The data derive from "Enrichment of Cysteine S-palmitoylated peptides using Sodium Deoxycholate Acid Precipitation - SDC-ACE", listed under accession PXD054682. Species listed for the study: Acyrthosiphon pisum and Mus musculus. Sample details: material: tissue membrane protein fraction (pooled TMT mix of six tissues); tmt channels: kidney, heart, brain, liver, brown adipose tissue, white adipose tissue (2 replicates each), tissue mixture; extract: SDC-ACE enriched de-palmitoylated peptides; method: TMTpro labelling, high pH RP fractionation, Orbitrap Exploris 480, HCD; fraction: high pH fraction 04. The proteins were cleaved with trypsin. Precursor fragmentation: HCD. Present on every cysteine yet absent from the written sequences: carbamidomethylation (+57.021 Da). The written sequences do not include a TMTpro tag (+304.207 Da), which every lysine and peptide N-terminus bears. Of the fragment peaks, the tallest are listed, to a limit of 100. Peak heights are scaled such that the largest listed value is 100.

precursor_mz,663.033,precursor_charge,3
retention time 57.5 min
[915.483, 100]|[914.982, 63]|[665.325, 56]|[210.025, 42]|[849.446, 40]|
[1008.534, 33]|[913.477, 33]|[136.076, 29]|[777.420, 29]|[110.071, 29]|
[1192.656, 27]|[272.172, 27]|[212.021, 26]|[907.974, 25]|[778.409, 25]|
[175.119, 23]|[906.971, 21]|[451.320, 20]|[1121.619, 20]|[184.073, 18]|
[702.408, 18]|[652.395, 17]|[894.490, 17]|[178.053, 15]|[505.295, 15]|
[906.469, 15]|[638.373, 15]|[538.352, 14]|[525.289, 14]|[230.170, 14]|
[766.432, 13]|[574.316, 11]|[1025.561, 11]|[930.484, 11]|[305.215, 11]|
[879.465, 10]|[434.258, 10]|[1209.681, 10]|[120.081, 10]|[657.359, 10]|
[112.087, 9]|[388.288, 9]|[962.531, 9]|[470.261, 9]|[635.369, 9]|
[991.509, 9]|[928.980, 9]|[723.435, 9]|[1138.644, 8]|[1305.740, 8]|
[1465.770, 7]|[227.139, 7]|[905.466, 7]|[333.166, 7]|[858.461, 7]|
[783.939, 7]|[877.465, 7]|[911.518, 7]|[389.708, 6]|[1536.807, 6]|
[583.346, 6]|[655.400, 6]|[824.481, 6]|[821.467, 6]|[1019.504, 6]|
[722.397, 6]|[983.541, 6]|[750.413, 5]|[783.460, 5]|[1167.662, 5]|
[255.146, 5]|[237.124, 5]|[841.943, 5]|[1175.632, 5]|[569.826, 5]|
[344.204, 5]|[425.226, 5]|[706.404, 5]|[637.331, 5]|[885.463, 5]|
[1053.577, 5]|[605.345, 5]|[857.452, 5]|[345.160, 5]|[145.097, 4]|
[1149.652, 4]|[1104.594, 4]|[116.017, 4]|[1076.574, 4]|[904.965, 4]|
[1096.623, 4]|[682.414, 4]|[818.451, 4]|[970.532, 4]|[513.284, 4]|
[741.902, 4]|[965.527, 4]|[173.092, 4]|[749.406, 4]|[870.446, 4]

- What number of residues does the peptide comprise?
  14 residues in total.

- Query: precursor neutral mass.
  M = (m/z − 1.00728) × 3 = 1986.077 Da.

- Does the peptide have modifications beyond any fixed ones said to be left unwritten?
  Modifications to report: none.

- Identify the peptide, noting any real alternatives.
  EACIALNQQLNRPR
Chance of being right: 0.99

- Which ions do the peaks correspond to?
  112.087 imm(R-NH3), 175.119 y1+, 255.146 y2-NH3+, 272.172 y2+, 305.215 whole tag, 345.160 internal-ACI, 434.258 b1+, 505.295 b2+, 513.284 y8++, 525.289 y4-NH3+, 569.826 y9++, 605.345 y10++, 637.331 a3+, 638.373 y5-NH3+, 655.400 y5+, 657.359 parent-NH3+++, 665.325 b3+, 741.902 y12++, 750.413 a4+, 766.432 y6-NH3+, 777.420 y13++, 778.409 b4+, 783.460 y6+, 849.446 b5+, 858.461 b12++, 894.490 y7-NH3+, 911.518 y7+, 962.531 b6+, 1008.534 y8-NH3+, 1025.561 y8+, 1076.574 b7+, 1121.619 y9-NH3+, 1138.644 y9+, 1192.656 y10-NH3+, 1209.681 y10+, 1305.740 y11-NH3+, 1465.770 y12-NH3+, 1536.807 y13-NH3+

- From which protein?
  KN motif and ankyrin repeat domain-containing protein 3 (Kank3, Q9Z1P7, Mus musculus), residues 537 to 550.